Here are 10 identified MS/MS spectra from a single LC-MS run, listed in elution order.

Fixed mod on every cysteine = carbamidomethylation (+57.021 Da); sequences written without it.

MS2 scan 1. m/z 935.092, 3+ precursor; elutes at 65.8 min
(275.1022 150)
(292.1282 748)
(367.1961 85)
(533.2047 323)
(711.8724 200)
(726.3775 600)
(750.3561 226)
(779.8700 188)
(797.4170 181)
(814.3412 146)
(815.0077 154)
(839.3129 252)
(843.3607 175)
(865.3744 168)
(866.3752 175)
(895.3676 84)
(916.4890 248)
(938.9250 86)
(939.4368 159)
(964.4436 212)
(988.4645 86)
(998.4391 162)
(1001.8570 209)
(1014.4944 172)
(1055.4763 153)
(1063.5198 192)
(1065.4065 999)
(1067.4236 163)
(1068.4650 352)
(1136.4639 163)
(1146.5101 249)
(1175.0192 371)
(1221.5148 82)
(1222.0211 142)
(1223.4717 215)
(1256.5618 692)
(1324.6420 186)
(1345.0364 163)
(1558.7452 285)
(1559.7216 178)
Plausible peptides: {"YQYGGVCVASCPHNFVVDQTSCVR": "90%"}
Mods: only the fixed ones
Share of listed intensity explained: 46%
Backbone bonds with an ion: 13 of 23
Fragment assignments:
* 750.36 = y6
* 865.37 = y7
* 964.44 = y8
* 1063.52 = y9
* 1324.64 = y11
* 1558.75 = y13
* 779.87 = y13++
* 938.93 = y16++
* 988.46 = y17++
* 1068.47 = y18++
* 1146.51 = y20++
* 1175.02 = y21++
* 1256.56 = y22++
* 292.13 = b2
* 998.44 = b9
* 275.10 = b2-NH3
* 866.38 = y7 iso1

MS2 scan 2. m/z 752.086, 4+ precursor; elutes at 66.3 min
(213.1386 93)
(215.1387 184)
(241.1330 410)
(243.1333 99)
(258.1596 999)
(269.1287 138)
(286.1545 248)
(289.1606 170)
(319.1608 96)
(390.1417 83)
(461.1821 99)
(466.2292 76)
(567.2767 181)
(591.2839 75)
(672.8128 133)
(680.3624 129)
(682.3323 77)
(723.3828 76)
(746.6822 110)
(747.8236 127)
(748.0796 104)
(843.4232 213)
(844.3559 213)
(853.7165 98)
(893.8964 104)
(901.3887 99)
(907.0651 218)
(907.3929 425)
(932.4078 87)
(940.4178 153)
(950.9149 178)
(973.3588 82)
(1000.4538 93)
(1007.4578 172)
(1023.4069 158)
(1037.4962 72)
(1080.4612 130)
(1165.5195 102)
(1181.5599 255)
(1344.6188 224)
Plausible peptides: {"WVCTQAVCHGTCSIYGSGHYITFDGK isolated at M+1": "90%"}
Mods: only the fixed ones
Share of listed intensity explained: 61%
Backbone bonds with an ion: 13 of 25
Fragment assignments:
* 319.16 = y3
* 466.23 = y4
* 567.28 = y5
* 680.36 = y6
* 843.42 = y7
* 1037.50 = y9
* 1181.56 = y11
* 591.28 = y11++
* 1344.62 = y12
* 672.81 = y12++
* 1000.45 = y18++
* 1080.46 = y19++
* 1165.52 = y21++
* 853.72 = y23+++
* 907.07 = y24+++
* 286.15 = b2
* 258.16 = a2
* 215.14 = internal-IT
* 390.14 = internal-CTQ
* 461.18 = internal-CTQA
* 907.39 = y24+++ iso1

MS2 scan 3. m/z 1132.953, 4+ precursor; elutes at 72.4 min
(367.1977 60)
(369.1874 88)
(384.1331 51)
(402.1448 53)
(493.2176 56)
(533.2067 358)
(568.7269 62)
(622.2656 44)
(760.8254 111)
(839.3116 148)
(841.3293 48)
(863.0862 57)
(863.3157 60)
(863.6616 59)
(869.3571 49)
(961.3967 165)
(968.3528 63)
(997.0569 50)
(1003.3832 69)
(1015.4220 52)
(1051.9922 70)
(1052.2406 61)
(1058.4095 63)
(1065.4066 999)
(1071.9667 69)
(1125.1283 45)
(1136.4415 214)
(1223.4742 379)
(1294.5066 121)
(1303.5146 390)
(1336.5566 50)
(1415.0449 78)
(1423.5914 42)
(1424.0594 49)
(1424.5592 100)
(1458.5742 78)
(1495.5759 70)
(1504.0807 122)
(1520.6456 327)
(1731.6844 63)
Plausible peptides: {"(+42.01)-PDFCPFQCPAHSHYELCGDSCPGSCPSLSAPEGCESACR": "90%"}
Mods: acetylation on the N-terminus
Share of listed intensity explained: 60%
Backbone bonds with an ion: 11 of 38
Fragment assignments:
* 493.22 = y4
* 622.27 = y5
* 839.31 = y7
* 968.35 = y8
* 1065.41 = y9
* 533.21 = y9++
* 1136.44 = y10
* 568.73 = y10++
* 1223.47 = y11
* 1336.56 = y12
* 1423.59 = y13
* 1520.65 = y14
* 760.83 = y14++
* 961.40 = y18++
* 402.14 = internal-SCPG

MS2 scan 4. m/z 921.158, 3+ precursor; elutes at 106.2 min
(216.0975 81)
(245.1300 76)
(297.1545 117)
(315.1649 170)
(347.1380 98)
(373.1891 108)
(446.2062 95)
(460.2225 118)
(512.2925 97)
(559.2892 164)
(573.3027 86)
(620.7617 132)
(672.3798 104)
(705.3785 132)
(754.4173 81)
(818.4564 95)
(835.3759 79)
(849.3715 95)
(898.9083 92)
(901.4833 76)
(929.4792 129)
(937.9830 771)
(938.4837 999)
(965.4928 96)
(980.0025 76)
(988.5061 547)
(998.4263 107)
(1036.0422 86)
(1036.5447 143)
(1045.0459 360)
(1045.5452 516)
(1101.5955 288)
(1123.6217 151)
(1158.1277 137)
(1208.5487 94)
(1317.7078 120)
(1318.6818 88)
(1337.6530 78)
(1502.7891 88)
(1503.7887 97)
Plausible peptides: {"VSQMLILTPFQGQGHGAQLLETVHR isolated at M+1": "90%"}
Mods: none
Share of listed intensity explained: 82%
Backbone bonds with an ion: 11 of 24
Fragment assignments:
* 512.29 = y4
* 754.42 = y6
* 1123.62 = y10
* 1317.71 = y12
* 1502.79 = y14
* 937.98 = y17++
* 988.51 = y18++
* 1045.05 = y19++
* 1101.60 = y20++
* 1158.13 = y21++
* 315.16 = b3
* 446.21 = b4
* 559.29 = b5
* 672.38 = b6
* 929.48 = y17-NH3++
* 980.00 = y18-NH3++
* 1036.04 = y19-H2O++
* 1036.54 = y19-NH3++
* 297.15 = b3-H2O
* 938.48 = b18-H2O++
* 216.10 = internal-SQ
* 245.13 = internal-ML
* 347.14 = internal-SQM
* 373.19 = internal-QML
* 460.22 = internal-SQML
* 1045.55 = y19++ iso1
* 1503.79 = y14 iso1

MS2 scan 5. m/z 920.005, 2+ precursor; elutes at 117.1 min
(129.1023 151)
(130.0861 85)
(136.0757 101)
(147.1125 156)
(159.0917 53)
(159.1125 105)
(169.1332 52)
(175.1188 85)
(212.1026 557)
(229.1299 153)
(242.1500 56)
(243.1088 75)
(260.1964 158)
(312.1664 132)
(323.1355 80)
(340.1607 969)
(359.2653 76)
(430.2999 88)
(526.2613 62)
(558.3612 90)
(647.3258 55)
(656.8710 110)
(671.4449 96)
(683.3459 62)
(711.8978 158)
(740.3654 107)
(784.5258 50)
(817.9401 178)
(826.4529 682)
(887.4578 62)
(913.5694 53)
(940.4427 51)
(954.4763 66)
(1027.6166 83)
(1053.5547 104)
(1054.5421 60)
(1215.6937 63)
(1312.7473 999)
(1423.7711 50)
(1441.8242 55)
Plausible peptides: {"SVPNQPSTNEILQAVLK isolated at M+1": "90%"}
Mods: none
Share of listed intensity explained: 80%
Backbone bonds with an ion: 12 of 16
Fragment assignments:
* 147.11 = y1
* 260.20 = y2
* 359.27 = y3
* 430.30 = y4
* 558.36 = y5
* 671.44 = y6
* 784.53 = y7
* 913.57 = y8
* 1027.62 = y9
* 1215.69 = y11
* 1312.75 = y12
* 656.87 = y12++
* 826.45 = y15++
* 526.26 = b5
* 129.10 = y1-H2O
* 130.09 = y1-NH3
* 1423.77 = y13-NH3
* 711.90 = y13-H2O++
* 817.94 = y15-NH3++
* 159.11 = a2
* 212.10 = internal-PN
* 242.15 = internal-LQ
* 243.11 = internal-NQ
* 340.16 = internal-PNQ

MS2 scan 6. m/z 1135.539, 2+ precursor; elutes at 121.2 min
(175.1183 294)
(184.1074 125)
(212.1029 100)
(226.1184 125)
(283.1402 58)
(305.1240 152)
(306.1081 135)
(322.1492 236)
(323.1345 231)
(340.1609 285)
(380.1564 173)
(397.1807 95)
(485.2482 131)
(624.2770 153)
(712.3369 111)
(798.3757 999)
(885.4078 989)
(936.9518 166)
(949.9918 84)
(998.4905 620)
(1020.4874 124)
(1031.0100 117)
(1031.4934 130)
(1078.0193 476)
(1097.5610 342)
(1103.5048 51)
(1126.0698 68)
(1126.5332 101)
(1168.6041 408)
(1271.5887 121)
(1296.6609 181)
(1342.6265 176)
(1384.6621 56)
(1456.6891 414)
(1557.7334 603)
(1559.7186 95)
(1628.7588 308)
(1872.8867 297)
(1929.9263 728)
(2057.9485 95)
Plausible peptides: {"NPQGPFATCQAVLSPSEYFR isolated at M+1": "90%"}
Mods: only the fixed ones
Share of listed intensity explained: 90%
Backbone bonds with an ion: 15 of 19
Fragment assignments:
* 175.12 = y1
* 485.25 = y3
* 798.38 = y6
* 885.41 = y7
* 998.49 = y8
* 1097.56 = y9
* 1168.60 = y10
* 1296.66 = y11
* 1456.69 = y12
* 1557.73 = y13
* 1628.76 = y14
* 1872.89 = y16
* 936.95 = y16++
* 1929.93 = y17
* 2057.95 = y18
* 1078.02 = y19++
* 212.10 = b2
* 340.16 = b3
* 397.18 = b4
* 712.34 = b7
* 1271.59 = b12
* 1384.66 = b13
* 1020.49 = y18-H2O++
* 322.15 = b3-H2O
* 323.13 = b3-NH3
* 380.16 = b4-NH3
* 624.28 = b6-NH3
* 184.11 = a2
* 1126.53 = precursor-NH3++
* 226.12 = internal-PQ
* 283.14 = internal-PQG

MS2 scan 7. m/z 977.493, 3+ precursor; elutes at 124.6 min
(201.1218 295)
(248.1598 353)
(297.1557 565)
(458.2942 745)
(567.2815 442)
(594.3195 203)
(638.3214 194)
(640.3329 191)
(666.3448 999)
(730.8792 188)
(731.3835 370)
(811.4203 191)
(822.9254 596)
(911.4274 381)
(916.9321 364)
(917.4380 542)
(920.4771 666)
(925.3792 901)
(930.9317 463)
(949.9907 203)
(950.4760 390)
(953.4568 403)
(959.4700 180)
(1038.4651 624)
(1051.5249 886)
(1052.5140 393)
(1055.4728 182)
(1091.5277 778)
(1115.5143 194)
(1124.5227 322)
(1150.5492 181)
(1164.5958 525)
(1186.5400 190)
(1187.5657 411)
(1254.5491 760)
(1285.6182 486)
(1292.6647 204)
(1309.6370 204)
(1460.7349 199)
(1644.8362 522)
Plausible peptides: {"MGQLGLGNQTDAVPSPAQIMYNGQPITK isolated at M+1": "90%"}
Mods: none
Share of listed intensity explained: 42%
Backbone bonds with an ion: 10 of 27
Fragment assignments:
* 248.16 = y2
* 458.29 = y4
* 920.48 = y8
* 1051.52 = y9
* 1164.60 = y10
* 1292.66 = y11
* 1460.73 = y13
* 730.88 = y13++
* 1644.84 = y15
* 822.93 = y15++
* 1115.51 = b11
* 1186.54 = b12
* 1285.62 = b13
* 638.32 = y11-NH3++
* 297.16 = internal-PAQ
* 594.32 = internal-PSPAQI
* 731.38 = y13++ iso1

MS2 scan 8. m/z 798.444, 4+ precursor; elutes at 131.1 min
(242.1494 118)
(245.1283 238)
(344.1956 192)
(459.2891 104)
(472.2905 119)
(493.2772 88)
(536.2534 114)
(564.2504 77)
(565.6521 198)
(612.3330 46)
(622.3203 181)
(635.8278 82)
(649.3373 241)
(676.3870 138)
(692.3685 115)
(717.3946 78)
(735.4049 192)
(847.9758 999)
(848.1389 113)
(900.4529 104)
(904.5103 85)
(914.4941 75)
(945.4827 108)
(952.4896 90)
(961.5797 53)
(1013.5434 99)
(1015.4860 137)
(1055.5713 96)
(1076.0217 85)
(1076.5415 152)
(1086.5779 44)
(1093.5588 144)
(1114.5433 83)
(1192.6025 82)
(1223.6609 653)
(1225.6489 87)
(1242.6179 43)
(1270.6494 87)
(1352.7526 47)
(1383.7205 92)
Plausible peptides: {"LKEFMPPGLQELIPFVKPAPIEQEPSKK": "90%"}
Mods: none
Share of listed intensity explained: 74%
Backbone bonds with an ion: 10 of 27
Fragment assignments:
* 459.29 = y4
* 1055.57 = y9
* 1223.66 = y11
* 612.33 = y11++
* 676.39 = y12++
* 847.98 = y15++
* 565.65 = y15+++
* 904.51 = y16++
* 848.14 = y23+++
* 649.34 = b5
* 900.45 = b8
* 1013.54 = b9
* 1270.65 = b11
* 635.83 = b11++
* 1383.72 = b12
* 692.37 = b12++
* 717.39 = y13-NH3++
* 242.15 = internal-LQ
* 245.13 = internal-PF
* 344.20 = internal-PFV
* 472.29 = internal-PFVK
* 493.28 = internal-PPGLQ
* 536.25 = internal-KEFM
* 622.32 = internal-PPGLQE

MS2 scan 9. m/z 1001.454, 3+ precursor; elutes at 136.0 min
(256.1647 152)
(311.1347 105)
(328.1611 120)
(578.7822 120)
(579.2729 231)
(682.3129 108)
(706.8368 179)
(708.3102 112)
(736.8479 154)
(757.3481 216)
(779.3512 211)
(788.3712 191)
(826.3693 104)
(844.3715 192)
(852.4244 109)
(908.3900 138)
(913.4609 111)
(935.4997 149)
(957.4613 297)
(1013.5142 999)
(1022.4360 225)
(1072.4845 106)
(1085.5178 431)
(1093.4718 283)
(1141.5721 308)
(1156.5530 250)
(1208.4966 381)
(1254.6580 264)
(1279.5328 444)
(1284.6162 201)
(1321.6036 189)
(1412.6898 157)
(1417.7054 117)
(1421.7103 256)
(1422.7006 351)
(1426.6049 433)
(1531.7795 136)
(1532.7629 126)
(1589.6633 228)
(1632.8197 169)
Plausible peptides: {"RQDLEDSLQAQQYFADANEAESWMR isolated at M+1": "90%"}
Mods: none
Share of listed intensity explained: 55%
Backbone bonds with an ion: 16 of 24
Fragment assignments:
* 579.27 = y4
* 708.31 = y5
* 779.35 = y6
* 908.39 = y7
* 1022.44 = y8
* 1093.47 = y9
* 1208.50 = y10
* 1279.53 = y11
* 1426.60 = y12
* 1589.66 = y13
* 757.35 = b6
* 844.37 = b7
* 957.46 = b8
* 1085.52 = b9
* 1156.55 = b10
* 578.78 = b10++
* 1284.62 = b11
* 706.84 = b12++
* 788.37 = b13++
* 826.37 = b7-H2O
* 328.16 = internal-QAQ

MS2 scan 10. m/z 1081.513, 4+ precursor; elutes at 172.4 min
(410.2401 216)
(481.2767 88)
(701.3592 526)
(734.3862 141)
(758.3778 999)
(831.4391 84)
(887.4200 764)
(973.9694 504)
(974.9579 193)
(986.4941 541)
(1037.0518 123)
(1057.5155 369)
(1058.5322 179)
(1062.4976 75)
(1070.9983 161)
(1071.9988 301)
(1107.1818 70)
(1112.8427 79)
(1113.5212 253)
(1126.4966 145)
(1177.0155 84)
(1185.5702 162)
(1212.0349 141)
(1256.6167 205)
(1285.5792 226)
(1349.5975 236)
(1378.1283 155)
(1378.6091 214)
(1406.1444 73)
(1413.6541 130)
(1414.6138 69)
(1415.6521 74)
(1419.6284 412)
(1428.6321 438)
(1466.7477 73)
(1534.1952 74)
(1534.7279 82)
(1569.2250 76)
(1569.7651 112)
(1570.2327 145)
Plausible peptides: {"EMQENDASMRDVVFNYLHATAFQGTPLAQAVEGPSENVR isolated at M+1": "90%"}
Mods: none
Share of listed intensity explained: 63%
Backbone bonds with an ion: 12 of 38
Fragment assignments:
* 701.36 = y6
* 758.38 = y7
* 887.42 = y8
* 986.49 = y9
* 1057.52 = y10
* 1185.57 = y11
* 1256.62 = y12
* 1466.75 = y14
* 1212.03 = b21++
* 1285.58 = b22++
* 1349.60 = b23++
* 1378.13 = b24++
* 1428.63 = b25++
* 1569.23 = b28++
* 1112.84 = b30+++
* 1419.63 = b25-H2O++
* 410.24 = internal-PLAQ
* 481.28 = internal-PLAQA

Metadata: The sample was obtained from Homo sapiens. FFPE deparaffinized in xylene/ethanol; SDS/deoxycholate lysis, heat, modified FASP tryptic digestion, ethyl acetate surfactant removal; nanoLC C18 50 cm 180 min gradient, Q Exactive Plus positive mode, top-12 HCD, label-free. Sample details: material: colon mucosal biopsy (sigmoid colon); clinical group: healthy; treatment: snap frozen; time: 0 min before stabilization; method: label-free nanoLC-MS/MS, Q Exactive Plus, positive HCD. The digest was prepared with trypsin. Peptides were fragmented with HCD.